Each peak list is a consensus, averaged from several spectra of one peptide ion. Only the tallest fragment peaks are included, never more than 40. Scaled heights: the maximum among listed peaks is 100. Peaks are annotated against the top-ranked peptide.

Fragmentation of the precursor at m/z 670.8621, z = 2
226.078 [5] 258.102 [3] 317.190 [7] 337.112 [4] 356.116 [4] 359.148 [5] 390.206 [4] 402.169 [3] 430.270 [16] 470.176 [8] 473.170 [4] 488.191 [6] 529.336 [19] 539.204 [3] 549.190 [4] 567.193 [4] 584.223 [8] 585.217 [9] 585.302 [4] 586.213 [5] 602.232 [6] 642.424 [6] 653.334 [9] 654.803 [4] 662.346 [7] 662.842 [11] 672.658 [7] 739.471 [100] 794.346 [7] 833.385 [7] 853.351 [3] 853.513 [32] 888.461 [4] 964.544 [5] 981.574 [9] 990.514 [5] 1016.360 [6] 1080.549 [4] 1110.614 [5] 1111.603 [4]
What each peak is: 317.190 y3 +AAR, 430.270 y4 +L, 529.336 y5 +V, 642.424 y6 +I, 739.471 y7 +P, 853.513 y8 +N, 981.574 y9 +Q, 1110.614 y10 +E, 488.191 b4, 602.232 b5 +N, 964.544 y9-NH3, 470.176 b4-H2O, 584.223 b5-H2O, 794.346 b7-H2O, 662.346 prec-NH3^2, 258.102 int. EQ, 359.148 int. TEQ, 662.842 prec-NH3^2 M+1, 1111.603 y10 M+1
Possible peptides:
- ETEQNPIVLAAR, 99%
Theoretical neutral mass: 1339.7096 Da; Share of listed intensity explained: 72%; Bond coverage: 8 of 11; Order taken from the database: E1-T2, A10-R12

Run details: Sample from Zea mays. Fragmentation method: CID.